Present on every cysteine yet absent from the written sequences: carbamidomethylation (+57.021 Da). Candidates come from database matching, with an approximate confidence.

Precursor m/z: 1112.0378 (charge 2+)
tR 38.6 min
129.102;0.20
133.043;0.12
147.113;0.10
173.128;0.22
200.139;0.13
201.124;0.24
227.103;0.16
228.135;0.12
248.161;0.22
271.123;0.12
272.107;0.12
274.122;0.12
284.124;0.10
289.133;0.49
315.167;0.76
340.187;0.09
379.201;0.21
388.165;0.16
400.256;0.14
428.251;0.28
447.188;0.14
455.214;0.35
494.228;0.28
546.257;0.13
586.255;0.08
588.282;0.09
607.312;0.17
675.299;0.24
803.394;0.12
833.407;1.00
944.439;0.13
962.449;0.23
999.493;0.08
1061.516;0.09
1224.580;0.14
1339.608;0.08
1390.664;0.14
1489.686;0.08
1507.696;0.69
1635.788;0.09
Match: TVNLCKPADYVEPEIDMTK [almost certain, 99%]
Modifications: only the fixed ones
Elemental formula: C96H155N23O33S2
Mass error: +0.5 ppm
Explained intensity: 96%
Cleavages seen: 15 of 18
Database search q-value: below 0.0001
Residues the ladder does not order: T1-V2, P7-A8, P13-E14
Assignments:
129.102 y1-H2O
133.043 imm. C(cam)
147.113 y1
173.128 a2
200.139 internal-NL-CO
201.124 b2
227.103 internal-EP
228.135 internal-NL
248.161 y2
274.122 internal-LC
284.124 internal-PAD
289.133 internal-CK
315.167 b3
340.187 internal-PEI
379.201 y3
388.165 internal-NLC
400.256 a4
428.251 b4
447.188 internal-PADY
455.214 internal-VEPE
494.228 y4
546.257 internal-PADYV
586.255 internal-PEIDM
588.282 b5
607.312 y5
675.299 internal-PADYVE
833.407 y7
944.439 y8-H2O
962.449 y8
999.493 b9
1061.516 y9
1224.580 y10
1339.608 y11
1390.664 b12
1489.686 y13-H2O
1507.696 y13
1635.788 y14

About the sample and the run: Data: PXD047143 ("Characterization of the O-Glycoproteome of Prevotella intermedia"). The sample was sourced from Prevotella intermedia ATCC 25611 = DSM 20706. The sample: strain: ATCC 25611. Protein cleavage by trypsin. The instrument used was Orbitrap Fusion Lumos.